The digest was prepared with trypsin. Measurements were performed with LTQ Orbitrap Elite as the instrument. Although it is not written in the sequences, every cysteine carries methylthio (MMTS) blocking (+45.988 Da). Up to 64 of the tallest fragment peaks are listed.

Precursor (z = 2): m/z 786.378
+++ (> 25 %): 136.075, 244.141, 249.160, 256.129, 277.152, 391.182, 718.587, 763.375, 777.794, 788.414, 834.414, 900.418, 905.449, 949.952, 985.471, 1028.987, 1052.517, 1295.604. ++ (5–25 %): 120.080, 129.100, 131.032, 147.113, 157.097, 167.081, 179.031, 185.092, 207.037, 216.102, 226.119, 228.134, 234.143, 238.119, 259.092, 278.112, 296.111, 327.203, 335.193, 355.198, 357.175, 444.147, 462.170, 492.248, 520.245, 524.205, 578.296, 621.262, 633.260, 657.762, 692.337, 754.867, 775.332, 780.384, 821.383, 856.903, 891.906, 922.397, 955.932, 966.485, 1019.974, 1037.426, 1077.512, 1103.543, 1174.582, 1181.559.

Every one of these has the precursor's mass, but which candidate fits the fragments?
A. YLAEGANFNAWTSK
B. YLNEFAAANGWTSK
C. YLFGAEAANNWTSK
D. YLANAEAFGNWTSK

Choice B, YLNEFAAANGWTSK. The b and y ions that match come to 5 for A, 13 for B, 5 for C and 7 for D.

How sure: 99%
Fragment matches:
147.113  y1
234.143  y2
335.193  y3
578.296  y5
692.337  y6
763.375  y7
834.414  y8
905.449  y9
1052.517  y10
1181.559  y11
1295.604  y12
277.152  b2
520.245  b4
249.160  a2
492.248  a4
357.175  LNE internal
120.080  F immonium
136.075  Y immonium